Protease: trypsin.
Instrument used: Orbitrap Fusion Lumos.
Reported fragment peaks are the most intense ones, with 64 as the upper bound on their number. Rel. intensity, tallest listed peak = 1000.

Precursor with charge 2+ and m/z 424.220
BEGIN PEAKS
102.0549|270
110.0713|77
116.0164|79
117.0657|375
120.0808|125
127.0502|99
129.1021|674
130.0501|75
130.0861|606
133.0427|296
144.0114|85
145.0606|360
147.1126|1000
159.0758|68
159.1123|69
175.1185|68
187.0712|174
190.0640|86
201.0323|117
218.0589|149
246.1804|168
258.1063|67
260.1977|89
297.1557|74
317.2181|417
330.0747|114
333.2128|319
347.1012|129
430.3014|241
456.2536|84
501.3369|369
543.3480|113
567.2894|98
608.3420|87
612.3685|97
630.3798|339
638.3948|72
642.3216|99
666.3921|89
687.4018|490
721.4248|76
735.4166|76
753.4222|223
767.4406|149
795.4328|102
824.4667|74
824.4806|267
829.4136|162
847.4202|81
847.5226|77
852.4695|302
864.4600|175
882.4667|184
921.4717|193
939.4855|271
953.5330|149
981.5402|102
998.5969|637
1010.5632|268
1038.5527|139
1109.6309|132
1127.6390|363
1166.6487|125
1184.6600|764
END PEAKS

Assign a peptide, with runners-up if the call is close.
C(cam)GEALGLK (very strong)

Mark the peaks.
102.05 [immonium E], 129.10 [y1-H2O], 130.09 [y1-NH3], 133.04 [a1], 147.11 [y1], 190.06 [a2], 218.06 [b2], 258.11 [GEA internal], 260.20 [y2], 317.22 [y3], 347.10 [b3], 430.30 [y4], 501.34 [y5], 612.37 [y6-H2O], 630.38 [y6], 687.40 [y7]

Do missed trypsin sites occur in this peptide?
Zero missed sites.